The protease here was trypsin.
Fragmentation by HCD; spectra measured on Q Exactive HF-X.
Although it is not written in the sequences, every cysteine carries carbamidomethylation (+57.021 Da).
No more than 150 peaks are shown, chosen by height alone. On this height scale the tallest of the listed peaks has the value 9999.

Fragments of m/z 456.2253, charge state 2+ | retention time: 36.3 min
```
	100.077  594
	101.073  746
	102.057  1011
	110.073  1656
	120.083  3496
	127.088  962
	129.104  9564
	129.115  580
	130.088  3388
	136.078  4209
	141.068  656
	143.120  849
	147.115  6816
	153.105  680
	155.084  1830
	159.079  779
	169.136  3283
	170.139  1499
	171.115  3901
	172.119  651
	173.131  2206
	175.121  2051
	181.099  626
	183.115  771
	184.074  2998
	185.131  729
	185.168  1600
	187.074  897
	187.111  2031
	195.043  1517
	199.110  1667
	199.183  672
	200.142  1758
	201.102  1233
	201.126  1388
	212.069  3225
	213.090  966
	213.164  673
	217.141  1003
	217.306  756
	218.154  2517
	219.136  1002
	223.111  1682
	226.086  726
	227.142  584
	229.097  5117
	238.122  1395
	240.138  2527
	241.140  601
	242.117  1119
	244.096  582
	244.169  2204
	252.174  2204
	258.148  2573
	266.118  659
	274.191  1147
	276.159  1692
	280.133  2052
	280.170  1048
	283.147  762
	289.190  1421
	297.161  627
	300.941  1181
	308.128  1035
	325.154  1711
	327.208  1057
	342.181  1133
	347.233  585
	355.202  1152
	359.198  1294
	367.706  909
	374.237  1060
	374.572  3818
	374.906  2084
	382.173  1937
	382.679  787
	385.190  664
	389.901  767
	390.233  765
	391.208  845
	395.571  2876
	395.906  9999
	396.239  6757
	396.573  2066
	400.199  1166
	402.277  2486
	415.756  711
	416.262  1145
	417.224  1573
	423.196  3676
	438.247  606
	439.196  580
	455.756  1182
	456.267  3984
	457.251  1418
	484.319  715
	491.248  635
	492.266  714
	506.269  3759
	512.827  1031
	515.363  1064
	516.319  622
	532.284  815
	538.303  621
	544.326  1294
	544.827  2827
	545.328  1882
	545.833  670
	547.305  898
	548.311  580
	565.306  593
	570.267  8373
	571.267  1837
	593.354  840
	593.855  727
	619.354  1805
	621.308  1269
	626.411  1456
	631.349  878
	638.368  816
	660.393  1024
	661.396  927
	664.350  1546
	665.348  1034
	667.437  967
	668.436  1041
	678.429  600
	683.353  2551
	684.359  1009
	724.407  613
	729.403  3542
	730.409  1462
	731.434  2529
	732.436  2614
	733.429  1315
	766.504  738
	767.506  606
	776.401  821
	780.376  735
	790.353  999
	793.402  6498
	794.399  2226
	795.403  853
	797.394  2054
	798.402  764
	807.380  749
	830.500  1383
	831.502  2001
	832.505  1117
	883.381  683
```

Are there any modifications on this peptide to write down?
Yes, it carries oxidation on M5.

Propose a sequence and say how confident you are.
NNIFM(+15.99)EK
Confidence: 0.99

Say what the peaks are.
102.057 immonium E | 120.083 immonium F | 129.104 y1-18 | 130.088 y1-17 | 147.115 y1 | 201.102 a2 | 212.069 b2-17 | 229.097 b2 | 258.148 y2-18 | 276.159 y2 | 325.154 b3-17 | 342.181 b3 | 359.198 y3-64 | 423.196 y3 | 506.269 y4-64 | 570.267 y4 | 571.267 y4 M+1 | 619.354 y5-64 | 683.353 y5 | 684.359 y5 M+1 | 780.376 y6-17 | 797.394 y6 | 798.402 y6 M+1

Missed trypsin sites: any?
No site was missed.

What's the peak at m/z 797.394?
The annotation at m/z 797.394 is y6, which stands for the last 6 residues (NIFMEK), charge 1+.

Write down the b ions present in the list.
b2 and b3.

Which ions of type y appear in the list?
y1, y2, y3, y4, y5 and y6.